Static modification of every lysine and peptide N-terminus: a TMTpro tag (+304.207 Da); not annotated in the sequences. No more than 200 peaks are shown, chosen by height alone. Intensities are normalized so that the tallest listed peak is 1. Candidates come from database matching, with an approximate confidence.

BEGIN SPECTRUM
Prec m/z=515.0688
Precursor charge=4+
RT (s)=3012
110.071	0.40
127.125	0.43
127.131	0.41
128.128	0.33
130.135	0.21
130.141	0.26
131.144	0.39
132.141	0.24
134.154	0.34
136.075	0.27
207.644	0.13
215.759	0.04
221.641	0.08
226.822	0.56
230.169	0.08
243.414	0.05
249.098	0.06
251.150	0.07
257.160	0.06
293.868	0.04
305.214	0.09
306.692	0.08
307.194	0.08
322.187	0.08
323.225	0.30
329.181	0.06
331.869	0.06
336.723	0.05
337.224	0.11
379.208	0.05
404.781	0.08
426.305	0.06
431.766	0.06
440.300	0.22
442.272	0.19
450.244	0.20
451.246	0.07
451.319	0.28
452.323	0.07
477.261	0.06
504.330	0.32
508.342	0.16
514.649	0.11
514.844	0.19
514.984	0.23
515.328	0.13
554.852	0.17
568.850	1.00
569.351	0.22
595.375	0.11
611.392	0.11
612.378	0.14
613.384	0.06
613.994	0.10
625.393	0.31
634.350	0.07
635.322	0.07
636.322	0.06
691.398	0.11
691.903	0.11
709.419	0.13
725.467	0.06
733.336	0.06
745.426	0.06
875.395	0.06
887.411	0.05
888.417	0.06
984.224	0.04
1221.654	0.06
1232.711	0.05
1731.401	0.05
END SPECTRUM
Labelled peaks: 568.850: b5++, 127.125: reporter ion, 127.131: reporter ion, 131.144: reporter ion, 134.154: reporter ion, 128.128: reporter ion, 504.330: b4++, 625.393: b6++, 451.319: y1, 130.141: reporter ion, 132.141: reporter ion, 440.300: b3++, 569.351: b5++ 13C, 130.135: reporter ion, 508.342: y2, 709.419: y4, 595.375: y3, 305.214: cleaved tag, 404.781: b2++, 452.323: y1 13C
What it could be: {"KAAQEIVNSGK": "99%"}
PTMs: only the fixed ones; Chemical formula: C72[13C]21H160N18[15N]6O26; Share of listed intensity explained: 50%; Backbone bonds with an ion: 9 of 10; Order not fixed by the main ion series: K1-A2

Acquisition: Digestion of the proteins employed trypsin. Spectra were acquired on Orbitrap Fusion Lumos.